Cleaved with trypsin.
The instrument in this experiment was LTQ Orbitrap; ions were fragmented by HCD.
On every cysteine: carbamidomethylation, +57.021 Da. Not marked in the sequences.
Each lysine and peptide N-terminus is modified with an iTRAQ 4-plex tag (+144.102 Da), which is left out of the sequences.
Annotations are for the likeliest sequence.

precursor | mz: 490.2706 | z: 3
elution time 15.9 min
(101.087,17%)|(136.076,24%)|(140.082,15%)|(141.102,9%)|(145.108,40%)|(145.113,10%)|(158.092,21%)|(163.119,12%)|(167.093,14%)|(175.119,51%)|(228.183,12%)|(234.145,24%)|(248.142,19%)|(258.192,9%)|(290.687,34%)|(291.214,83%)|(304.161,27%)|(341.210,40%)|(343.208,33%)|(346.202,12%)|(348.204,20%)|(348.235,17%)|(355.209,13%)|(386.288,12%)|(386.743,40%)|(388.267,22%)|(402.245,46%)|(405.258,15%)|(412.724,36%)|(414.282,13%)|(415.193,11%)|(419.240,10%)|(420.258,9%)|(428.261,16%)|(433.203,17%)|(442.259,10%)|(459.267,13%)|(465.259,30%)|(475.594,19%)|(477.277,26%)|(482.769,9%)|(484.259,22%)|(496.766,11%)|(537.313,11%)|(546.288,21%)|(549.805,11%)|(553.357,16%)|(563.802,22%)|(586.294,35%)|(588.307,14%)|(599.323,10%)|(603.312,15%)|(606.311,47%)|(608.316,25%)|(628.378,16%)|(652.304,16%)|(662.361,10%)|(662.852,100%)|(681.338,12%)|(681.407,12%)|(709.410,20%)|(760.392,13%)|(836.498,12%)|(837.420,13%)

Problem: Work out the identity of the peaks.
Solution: y1 (175.119), y3 (343.208), y6 (586.294), y12++ (606.311), b1 (258.192), b3 (414.282), b7++ (442.259), b10++ (563.802), b11++ (599.323), y1-NH3 (158.092), b4-NH3 (553.357), a3 (386.288), whole tag (145.108)

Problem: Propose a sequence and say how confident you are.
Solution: LGVRPSQ(deam)GGEAPR - 0.98

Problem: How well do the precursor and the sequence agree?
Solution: The deviation from the calculated m/z of 490.2711 is -1.1 ppm.